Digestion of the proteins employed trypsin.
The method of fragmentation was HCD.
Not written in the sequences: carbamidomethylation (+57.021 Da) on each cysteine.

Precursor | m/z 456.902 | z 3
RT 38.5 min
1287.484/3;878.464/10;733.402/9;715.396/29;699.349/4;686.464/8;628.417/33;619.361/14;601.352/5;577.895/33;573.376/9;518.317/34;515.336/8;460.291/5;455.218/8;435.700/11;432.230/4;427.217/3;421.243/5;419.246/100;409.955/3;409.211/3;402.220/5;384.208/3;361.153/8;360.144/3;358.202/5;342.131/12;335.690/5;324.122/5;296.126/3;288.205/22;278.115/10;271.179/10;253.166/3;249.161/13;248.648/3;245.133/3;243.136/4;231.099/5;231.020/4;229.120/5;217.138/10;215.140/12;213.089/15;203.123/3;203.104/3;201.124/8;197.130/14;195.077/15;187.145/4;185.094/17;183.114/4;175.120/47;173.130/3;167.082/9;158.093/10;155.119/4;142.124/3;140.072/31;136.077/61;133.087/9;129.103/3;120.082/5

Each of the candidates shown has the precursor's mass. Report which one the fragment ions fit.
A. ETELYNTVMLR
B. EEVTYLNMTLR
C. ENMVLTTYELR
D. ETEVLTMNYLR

The answer is ETELYNTVMLR, option A.

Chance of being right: 99%
Peaks accounted for:
ion	m/z
immonium Y	136.077
y1-NH3	158.093
internal TV-CO	173.130
y1	175.120
internal TV-H2O	183.114
internal TV	201.124
a2	203.104
b2-H2O	213.089
internal EL-CO	215.140
internal ML-CO	217.138
b2	231.099
internal EL	243.136
internal ML	245.133
y2-NH3	271.179
internal YN	278.115
y2	288.205
b3-H2O	342.131
y6-H2O 2+	358.202
b3	360.144
y3-NH3	402.220
y3	419.246
b4-H2O	455.218
y4	518.317
y5-H2O	601.352
y5	619.361
y6-H2O	715.396
y6	733.402
y7-H2O	878.464